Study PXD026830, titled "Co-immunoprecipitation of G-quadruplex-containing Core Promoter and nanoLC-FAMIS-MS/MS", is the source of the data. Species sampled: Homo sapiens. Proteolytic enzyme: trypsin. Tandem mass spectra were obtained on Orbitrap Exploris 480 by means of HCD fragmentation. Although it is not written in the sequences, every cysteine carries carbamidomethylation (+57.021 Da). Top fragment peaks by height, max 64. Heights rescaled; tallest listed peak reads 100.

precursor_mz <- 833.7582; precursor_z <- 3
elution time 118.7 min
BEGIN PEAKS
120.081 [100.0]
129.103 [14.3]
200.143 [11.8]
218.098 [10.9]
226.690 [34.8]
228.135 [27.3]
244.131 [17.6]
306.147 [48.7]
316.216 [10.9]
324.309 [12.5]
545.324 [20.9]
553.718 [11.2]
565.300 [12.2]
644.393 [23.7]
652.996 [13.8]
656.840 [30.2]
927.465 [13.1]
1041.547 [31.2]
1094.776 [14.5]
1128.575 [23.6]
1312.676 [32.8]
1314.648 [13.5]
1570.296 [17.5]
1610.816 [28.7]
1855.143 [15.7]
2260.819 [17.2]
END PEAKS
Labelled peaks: none made
Best candidate: unidentified